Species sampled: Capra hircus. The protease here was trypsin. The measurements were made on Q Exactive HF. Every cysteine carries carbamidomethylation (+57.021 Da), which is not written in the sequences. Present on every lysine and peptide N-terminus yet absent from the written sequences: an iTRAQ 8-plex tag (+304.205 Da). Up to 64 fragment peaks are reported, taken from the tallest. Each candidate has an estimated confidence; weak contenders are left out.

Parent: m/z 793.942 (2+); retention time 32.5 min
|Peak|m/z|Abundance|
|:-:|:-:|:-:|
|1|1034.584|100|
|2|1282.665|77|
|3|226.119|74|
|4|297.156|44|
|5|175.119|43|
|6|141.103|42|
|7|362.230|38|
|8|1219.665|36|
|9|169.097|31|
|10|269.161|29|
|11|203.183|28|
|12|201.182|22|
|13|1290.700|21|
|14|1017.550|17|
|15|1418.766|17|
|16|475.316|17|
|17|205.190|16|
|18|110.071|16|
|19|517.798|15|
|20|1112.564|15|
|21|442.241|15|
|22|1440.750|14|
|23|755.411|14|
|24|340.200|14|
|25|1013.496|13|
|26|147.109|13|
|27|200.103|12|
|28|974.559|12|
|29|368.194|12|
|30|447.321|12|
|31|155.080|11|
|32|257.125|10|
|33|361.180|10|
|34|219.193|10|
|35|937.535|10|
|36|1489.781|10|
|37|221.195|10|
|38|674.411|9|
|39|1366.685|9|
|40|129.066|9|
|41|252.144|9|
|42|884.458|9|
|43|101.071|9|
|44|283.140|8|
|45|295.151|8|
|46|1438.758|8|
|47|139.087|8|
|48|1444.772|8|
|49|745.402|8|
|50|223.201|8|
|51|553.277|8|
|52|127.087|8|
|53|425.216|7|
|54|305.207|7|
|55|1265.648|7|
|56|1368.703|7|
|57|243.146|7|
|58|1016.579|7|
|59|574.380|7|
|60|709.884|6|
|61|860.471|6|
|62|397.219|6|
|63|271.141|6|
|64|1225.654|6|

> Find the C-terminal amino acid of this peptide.
Arginine, i.e. R.

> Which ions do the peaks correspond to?
175.119 = y1 | 362.230 = b1 | 475.316 = b2 | 110.071 = Imm-H | 1112.564 = y10 | 755.411 = y7 | 1013.496 = y9 | 447.321 = a2 | 884.458 = y8 | 295.151 = y2-NH3 | 574.380 = b3 | 1225.654 = y11

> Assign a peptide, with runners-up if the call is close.
#1 GIVEESVTGVHR, probability 99%

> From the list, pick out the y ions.
y1, y7, y8, y9, y10 and y11.

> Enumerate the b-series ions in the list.
b1, b2 and b3.

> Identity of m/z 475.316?
At m/z 475.316: b2, corresponding to the first 2 residues (GI), charge 1+.

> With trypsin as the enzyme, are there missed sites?
No missed cleavages.